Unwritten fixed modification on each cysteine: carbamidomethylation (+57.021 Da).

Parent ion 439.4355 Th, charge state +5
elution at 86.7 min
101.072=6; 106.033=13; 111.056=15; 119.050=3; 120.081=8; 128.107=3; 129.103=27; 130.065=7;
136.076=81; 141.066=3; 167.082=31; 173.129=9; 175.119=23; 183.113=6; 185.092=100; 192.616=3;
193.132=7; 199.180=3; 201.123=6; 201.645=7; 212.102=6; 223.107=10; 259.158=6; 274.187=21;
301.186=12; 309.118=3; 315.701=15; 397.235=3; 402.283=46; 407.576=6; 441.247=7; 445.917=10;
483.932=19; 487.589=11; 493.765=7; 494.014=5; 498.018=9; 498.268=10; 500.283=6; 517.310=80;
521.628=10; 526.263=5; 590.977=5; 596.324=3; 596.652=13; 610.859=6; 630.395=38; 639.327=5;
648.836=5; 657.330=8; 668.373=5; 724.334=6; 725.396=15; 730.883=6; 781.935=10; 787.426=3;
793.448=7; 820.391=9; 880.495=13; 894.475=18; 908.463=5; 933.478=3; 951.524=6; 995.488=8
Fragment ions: 175.119 y(1)+, 274.187 y(2)+, 402.283 y(3)+, 201.645 y(3)++, 517.310 y(4)+, 259.158 y(4)++, 630.395 y(5)+, 315.701 y(5)++, 397.235 y(6)++, 880.495 y(7)+, 951.524 y(8)+, 610.859 y(10)++, 407.576 y(10)+++, 668.373 y(11)++, 445.917 y(11)+++, 725.396 y(12)++, 483.932 y(12)+++, 781.935 y(13)++, 521.628 y(13)+++, 657.330 b(11)++, 193.132 y(3)-NH3++, 500.283 y(4)-NH3+, 894.475 y(15)-NH3++, 129.103 a(1)+, 101.072 Q immonium, 136.076 Y immonium
Proposed peptide: [+43.0058]-LTMQNLNDRLASYLDKVR (confidence 50%); alternatively [+43.0058]-ITMQNLNDRLASYLDKVR (confidence 50%)
Observed mass: 2192.141 Da

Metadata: Species of origin: Homo sapiens. The sample: material: peripheral blood mononuclear cells; treatment: inflammatory stimulation plus dexamethasone; extract: cytoplasmic proteins. Protein cleavage by trypsin. Fragmentation = HCD.